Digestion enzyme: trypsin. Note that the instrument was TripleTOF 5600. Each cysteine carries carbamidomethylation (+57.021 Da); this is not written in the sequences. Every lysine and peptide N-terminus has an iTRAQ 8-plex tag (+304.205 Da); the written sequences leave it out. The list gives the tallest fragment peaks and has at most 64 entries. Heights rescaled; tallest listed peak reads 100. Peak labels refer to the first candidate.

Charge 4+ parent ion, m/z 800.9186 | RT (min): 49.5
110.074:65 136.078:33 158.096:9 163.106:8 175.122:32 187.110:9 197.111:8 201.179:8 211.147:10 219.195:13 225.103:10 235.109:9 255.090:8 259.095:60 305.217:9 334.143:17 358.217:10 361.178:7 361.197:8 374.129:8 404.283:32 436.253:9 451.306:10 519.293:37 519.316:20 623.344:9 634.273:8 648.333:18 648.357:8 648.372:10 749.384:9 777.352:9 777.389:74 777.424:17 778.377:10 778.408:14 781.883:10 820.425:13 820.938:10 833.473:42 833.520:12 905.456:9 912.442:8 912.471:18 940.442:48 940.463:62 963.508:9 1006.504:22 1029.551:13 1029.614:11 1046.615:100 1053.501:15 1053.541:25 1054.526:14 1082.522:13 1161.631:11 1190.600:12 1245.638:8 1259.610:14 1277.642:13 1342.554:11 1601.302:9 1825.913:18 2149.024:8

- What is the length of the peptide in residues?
  It has 25 residues.

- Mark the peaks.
  y1 (175.122), y5 (623.344), y7 (833.473), y9 (1046.615), b1 (404.283), b2 (519.316), b3 (648.357), b4 (777.389), b5 (940.463), b6 (1053.541), b7 (1190.600), b8 (1277.642), b11²⁺ (781.883), b8-H2O (1259.610), a5 (912.471), int(SV) (187.110), int(PL) (211.147), int(EE) (259.095), int(ADF) (334.143), int(PLF) (358.217), immonium H (110.074), immonium Y (136.078)

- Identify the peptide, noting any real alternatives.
  * VDEEYIHSVADFMVTNGRPLFTTVR, probability 0.99

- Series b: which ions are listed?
  b1, b2, b3, b4, b5, b6, b7, b8 and b11.

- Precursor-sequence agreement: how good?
  The m/z should be 800.9142 in theory, so the error is +5.4 ppm.